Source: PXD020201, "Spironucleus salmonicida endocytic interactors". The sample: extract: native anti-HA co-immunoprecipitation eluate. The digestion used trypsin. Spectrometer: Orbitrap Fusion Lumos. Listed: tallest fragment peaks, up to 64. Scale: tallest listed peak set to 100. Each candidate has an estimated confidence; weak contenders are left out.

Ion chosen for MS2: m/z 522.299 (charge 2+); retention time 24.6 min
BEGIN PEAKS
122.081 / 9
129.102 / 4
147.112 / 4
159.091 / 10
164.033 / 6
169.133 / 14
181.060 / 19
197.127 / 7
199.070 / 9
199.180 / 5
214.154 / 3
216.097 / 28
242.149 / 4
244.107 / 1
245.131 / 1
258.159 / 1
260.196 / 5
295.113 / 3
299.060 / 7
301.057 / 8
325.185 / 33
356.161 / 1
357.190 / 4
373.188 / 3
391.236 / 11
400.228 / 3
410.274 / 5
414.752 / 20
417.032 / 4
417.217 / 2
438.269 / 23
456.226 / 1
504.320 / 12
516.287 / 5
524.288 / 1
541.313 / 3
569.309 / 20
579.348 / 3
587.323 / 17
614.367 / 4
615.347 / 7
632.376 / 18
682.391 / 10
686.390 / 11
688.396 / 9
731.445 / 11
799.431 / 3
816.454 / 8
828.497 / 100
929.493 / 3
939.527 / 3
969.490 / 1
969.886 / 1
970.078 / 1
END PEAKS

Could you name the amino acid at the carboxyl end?
Lysine, symbol K.

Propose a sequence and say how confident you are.
* SQPVQIMLK | near certain

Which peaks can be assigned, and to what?
129.10 is y1-H2O, 147.11 is y1, 169.13 is internal PV-CO, 197.13 is internal PV, 199.07 is b2-NH3, 214.15 is internal QI-CO, 216.10 is b2, 242.15 is internal QI, 245.13 is internal IM, 260.20 is y2, 325.19 is internal QPV, 373.19 is internal QIM, 391.24 is y3, 414.75 is y7++, 438.27 is internal PVQI, 504.32 is y4, 569.31 is internal PVQIM, 615.35 is y5-NH3, 632.38 is y5, 682.39 is internal PVQIML, 731.45 is y6, 828.50 is y7, 939.53 is y8-NH3

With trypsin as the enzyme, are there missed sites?
Zero missed sites.

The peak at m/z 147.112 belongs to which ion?
m/z 147.112 represents y1, namely the last residue (K), charge 1+.